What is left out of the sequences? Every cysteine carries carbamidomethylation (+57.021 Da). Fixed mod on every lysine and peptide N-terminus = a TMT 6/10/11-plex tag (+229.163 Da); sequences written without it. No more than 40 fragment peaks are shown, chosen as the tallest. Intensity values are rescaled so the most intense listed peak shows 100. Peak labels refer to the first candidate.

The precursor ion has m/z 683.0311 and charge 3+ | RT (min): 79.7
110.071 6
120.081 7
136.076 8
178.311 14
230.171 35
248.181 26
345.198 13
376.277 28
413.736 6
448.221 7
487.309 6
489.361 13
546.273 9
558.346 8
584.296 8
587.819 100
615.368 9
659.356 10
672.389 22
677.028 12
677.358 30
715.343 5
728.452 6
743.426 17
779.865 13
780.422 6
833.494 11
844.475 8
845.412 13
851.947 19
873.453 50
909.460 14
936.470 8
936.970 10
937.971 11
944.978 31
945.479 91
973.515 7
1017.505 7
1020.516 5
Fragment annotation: no ion series assigned
Peptide: unknown
Measured neutral mass: 2046.071 Da

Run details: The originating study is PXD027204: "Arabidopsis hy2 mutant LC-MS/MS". The sample was prepared from Arabidopsis thaliana. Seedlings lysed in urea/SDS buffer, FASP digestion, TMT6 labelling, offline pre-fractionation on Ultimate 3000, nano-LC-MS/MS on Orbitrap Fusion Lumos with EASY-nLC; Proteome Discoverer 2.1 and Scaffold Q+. Experimental condition: strain: Col-4; material: seedlings; genotype: wild type; medium: half-strength Murashige and Skoog, 1% sucrose, agar; fraction: 5. Enzyme used for proteolysis: trypsin. Fragmentation: HCD; instrument: Orbitrap Fusion Lumos.